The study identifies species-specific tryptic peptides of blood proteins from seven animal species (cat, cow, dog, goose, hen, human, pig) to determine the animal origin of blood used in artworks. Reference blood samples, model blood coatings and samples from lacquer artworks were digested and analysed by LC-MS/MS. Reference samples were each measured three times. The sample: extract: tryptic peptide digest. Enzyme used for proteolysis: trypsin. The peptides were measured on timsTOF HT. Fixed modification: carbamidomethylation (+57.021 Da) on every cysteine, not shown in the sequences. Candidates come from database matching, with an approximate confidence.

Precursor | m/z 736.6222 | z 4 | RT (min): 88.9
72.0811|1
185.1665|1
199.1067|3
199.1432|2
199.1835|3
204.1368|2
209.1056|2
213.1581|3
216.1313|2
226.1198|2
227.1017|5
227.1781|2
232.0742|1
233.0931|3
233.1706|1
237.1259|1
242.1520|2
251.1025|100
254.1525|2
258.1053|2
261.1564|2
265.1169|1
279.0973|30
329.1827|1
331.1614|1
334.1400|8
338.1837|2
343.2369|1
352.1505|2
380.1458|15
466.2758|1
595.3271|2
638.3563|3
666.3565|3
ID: DYTPEMHAAFDKFLSAVAAVLAEKYR
Confidence: tentative
Neutral mass: 2942.460 Da
Explained peaks:
* 72.0811 = V immonium
* 185.1665 = internal-VL-CO
* 199.1067 = internal-TP
* 209.1056 = internal-HA
* 213.1581 = internal-VL
* 227.1017 = internal-PE
* 237.1259 = internal-YT-CO
* 242.1520 = internal-AVA
* 251.1025 = a2
* 265.1169 = internal-YT
* 279.0973 = b2
* 329.1827 = internal-AEK
* 334.1400 = internal-AFD
* 338.1837 = y2
* 352.1505 = a3
* 380.1458 = b3
* 466.2758 = y3
* 595.3271 = y4
* 666.3565 = y5